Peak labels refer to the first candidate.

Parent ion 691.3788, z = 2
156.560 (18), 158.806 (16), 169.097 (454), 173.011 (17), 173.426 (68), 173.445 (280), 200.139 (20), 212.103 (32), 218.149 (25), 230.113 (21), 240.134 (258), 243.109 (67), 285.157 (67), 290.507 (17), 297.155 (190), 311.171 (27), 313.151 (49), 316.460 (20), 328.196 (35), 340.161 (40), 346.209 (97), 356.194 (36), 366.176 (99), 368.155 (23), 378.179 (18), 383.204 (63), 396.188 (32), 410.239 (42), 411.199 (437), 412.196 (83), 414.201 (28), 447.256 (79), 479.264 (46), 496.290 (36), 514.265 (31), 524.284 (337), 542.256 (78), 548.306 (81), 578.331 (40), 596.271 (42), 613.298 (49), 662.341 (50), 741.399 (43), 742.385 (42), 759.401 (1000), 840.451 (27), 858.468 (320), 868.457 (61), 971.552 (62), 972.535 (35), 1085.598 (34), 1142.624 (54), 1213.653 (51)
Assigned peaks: b_2 at 169.097, y_2-18 at 200.139, int(PN) at 212.103, y_2 at 218.149, int(TGA) at 230.113, b_3 at 240.134, int(AGN) at 243.109, int(GNI) at 285.157, b_4 at 297.155, int(VPN) at 311.171, int(PNT) at 313.151, y_4-18 at 328.196, y_4 at 346.209, int(AGNI) at 356.194, a_5 at 383.204, b_5 at 411.199, int(PNTT) at 414.201, y_5 at 447.256, a_6 at 496.290, b_6 at 524.284, int(PNTTGA) at 542.256, y_6 at 548.306, y_7 at 662.341, y_8 at 759.401, y_9-18 at 840.451, y_9 at 858.468, y_10 at 971.552, y_11 at 1085.598, y_12 at 1142.624, y_13 at 1213.653
Candidate peptides:
#1 [Delta:H(2)C(2)]-AAAGNIVPNTTGAAK - 90%
Mods: an acetaldehyde adduct on the N-terminus; Calculated monoisotopic mass: 1380.7361 Da; Mass error: +5.0 ppm; Matched intensity: 78%; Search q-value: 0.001; Protein: Glyceraldehyde-3-phosphate dehydrogenase (gapA, Q181T9); Residues: 201-215; Protein's organism: Clostridioides difficile

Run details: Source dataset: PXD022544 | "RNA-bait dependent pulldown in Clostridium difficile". The biological material was derived from Clostridioides difficile 630. Conditions of this sample: strain: 630; material: cell lysate; extract: RNA-bait pull-down eluate (streptavidin beads). The enzyme used for digestion was trypsin. Spectra from Orbitrap Fusion, fragmentation method HCD.